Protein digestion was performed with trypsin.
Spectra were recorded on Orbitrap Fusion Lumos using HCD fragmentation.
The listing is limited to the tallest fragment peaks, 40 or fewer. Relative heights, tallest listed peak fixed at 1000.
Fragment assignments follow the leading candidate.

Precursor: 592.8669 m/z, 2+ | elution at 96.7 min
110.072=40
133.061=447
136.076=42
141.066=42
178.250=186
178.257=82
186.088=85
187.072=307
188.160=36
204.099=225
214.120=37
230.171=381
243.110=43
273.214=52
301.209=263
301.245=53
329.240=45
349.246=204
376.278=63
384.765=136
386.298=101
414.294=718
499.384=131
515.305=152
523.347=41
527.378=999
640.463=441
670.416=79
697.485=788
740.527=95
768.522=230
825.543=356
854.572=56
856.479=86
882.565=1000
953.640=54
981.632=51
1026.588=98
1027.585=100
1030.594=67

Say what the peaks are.
  133.061 y1
  186.088 y2-H2O
  187.072 y2-NH3
  204.099 y2
  214.120 GGV internal
  230.171 tag ion
  243.110 GAGG internal
  273.214 a1
  301.209 b1
  386.298 a2
  414.294 b2
  499.384 a3
  527.378 b3
  640.463 b4
  697.485 b5
  740.527 a6
  768.522 b6
  825.543 b7
  854.572 a8
  882.565 b8
  953.640 a9
  981.632 b9

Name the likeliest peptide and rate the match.
#1 [TMT6plex]-ALIIGAGGVAN, probability 99%